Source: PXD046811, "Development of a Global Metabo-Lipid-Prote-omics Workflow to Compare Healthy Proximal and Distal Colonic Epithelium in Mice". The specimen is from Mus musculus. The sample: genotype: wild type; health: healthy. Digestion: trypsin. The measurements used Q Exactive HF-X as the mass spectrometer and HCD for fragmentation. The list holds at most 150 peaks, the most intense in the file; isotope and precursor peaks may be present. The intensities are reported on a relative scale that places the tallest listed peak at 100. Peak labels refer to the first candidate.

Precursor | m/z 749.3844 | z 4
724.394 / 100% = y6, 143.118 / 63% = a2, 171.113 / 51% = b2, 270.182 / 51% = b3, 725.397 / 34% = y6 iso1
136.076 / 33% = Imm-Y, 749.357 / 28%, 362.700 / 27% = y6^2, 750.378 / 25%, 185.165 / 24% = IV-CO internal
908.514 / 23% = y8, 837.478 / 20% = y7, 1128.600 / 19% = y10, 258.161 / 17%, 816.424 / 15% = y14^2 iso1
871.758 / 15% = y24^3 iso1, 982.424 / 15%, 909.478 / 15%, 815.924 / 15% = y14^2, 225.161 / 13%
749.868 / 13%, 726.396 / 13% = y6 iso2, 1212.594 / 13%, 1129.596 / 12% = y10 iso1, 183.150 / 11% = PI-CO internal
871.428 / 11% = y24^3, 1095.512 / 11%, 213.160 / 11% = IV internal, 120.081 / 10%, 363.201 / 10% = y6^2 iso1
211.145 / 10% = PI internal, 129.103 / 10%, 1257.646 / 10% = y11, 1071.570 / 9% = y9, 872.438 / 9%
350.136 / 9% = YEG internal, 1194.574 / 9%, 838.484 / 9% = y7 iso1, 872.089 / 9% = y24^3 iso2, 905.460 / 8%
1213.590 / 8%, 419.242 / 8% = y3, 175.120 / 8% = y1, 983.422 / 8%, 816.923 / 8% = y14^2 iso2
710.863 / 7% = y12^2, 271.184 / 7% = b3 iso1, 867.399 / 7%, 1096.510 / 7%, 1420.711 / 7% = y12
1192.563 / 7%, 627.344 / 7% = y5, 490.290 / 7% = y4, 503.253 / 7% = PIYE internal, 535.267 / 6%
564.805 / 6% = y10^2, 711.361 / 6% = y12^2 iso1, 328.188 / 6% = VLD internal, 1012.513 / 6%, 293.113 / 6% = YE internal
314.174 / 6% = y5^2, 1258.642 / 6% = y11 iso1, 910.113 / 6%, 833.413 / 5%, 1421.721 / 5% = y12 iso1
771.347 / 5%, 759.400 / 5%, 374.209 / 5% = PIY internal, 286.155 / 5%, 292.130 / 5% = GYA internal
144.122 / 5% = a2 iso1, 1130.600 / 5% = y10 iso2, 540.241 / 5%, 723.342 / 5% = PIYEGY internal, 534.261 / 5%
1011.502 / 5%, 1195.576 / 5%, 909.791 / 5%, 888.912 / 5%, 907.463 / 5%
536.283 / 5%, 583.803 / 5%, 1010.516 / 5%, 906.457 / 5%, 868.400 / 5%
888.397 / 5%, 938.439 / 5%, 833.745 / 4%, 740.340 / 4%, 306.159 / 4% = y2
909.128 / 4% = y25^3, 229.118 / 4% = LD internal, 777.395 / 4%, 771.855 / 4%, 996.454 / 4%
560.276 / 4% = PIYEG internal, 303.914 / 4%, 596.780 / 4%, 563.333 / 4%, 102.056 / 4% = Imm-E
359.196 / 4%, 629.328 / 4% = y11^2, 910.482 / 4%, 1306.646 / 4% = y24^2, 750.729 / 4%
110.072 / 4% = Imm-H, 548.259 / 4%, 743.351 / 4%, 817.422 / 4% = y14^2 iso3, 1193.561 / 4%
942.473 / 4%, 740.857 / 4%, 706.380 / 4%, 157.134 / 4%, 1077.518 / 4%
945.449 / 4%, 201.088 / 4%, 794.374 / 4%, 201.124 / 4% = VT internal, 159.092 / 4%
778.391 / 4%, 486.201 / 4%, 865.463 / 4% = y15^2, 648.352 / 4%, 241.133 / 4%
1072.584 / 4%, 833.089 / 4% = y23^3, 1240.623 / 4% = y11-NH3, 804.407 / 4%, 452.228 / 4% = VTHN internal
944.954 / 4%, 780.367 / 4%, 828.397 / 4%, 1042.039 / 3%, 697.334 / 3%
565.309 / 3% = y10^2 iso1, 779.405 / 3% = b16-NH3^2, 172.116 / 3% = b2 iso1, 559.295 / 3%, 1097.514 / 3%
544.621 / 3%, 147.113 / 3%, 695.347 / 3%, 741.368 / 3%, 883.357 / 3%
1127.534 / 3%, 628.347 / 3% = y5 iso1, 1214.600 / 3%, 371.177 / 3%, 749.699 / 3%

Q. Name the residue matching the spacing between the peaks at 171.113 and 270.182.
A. Gap of 99.069 observed, consistent with residue mass 99.068 for valine (V).

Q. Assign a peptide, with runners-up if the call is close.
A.
#1 GIVLDSGDGVTHNVPIYEGYALPHAIMR, 0.99

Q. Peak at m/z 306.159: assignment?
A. m/z 306.159 corresponds to y2, i.e. the last 2 residues (MR), charge 1+.

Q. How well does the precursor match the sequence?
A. The calculated m/z is 749.3840, so the error is +0.5 ppm.

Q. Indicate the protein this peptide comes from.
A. Actin, alpha skeletal muscle (Acta1, P68134), residues 152 to 179 (shared; other genes: 4).